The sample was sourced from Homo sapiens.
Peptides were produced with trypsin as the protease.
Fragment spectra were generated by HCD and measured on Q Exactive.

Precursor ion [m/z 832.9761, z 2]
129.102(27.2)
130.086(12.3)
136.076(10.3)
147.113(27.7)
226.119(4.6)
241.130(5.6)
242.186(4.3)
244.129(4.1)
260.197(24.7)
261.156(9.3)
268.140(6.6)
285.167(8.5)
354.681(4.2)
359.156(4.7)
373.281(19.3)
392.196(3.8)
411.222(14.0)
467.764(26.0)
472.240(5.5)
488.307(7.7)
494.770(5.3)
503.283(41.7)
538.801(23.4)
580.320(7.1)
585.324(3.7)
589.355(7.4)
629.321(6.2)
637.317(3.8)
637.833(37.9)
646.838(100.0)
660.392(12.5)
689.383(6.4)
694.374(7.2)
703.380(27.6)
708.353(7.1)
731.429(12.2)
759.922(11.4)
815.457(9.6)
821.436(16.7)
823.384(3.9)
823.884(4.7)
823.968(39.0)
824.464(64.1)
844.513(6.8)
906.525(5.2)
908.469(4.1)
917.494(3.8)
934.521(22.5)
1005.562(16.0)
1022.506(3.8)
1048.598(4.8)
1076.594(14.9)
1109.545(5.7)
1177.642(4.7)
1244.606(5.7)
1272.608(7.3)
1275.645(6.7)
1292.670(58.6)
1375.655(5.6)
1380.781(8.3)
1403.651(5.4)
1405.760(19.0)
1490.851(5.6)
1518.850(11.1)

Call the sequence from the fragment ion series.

A precursor at m/z 832.9761 with charge 2+ means a neutral mass of 1663.938 Da.

The y ions, taken from the C-terminus, build up from water plus a proton (19.018):
y1 147.113: +128.095 = K
y2 260.197: +113.084 = L/I
y3 373.281: +113.084 = L/I
y4 488.307: +115.026 = D
y5 589.355: +101.048 = T
y6 660.392: +71.037 = A
y7 731.429: +71.037 = A
y8 844.513: +113.084 = L/I
y 1380.781: +536.268 = a gap, not read here
What is left from the last y ion to MH+: 284.16 = a gap, perhaps Q + R

b ions read from the N-terminal end; the starting point is a proton (1.007):
b2 285.167: +284.160 = a gap, perhaps Q + R
b 637.317: +352.150 = a gap, not read here
b 708.353: +71.036 = A
b 821.436: +113.083 = L/I
b 934.521: +113.085 = L/I
b 1005.562: +71.041 = A
b 1076.594: +71.032 = A
b 1177.642: +101.048 = T
b 1292.670: +115.028 = D
b 1405.760: +113.090 = L/I
b 1518.850: +113.090 = L/I
Last b ion to MH+ minus water: 128.08 = K

These steps get as far as {284.160}{352.150}ALLAATDLLK, leaving the gaps open. Mass does not tell L from I, so L stands for either.

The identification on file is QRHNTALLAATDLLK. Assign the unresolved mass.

QR accounts for the 284.160 gap (calc. 284.160).
HNT accounts for the 352.150 gap (calc. 352.150).
The whole peptide comes to 1663.937 Da, against 1663.938 measured.

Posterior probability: 98%
What each peak is:
147.113 y1
260.197 y2
373.281 y3
488.307 y4
589.355 y5
660.392 y6
731.429 y7
844.513 y8
1380.781 y13
285.167 b2
637.317 b5
708.353 b6
821.436 b7
411.222 b7^2+
934.521 b8
467.764 b8^2+
1005.562 b9
503.283 b9^2+
1076.594 b10
538.801 b10^2+
1177.642 b11
1292.670 b12
646.838 b12^2+
1405.760 b13
703.380 b13^2+
1518.850 b14
759.922 b14^2+
129.102 y1-18
130.086 y1-17
242.186 y2-18
268.140 b2-17
917.494 b8-17
494.770 b9-17^2+
580.320 b11-18^2+
1275.645 b12-17
637.833 b12-18^2+
694.374 b13-18^2+
906.525 a8
1048.598 a10
1490.851 a14
823.968 prec-18^2+
824.464 prec-17^2+
226.119 int AAT-18
244.129 int AAT
359.156 int AATD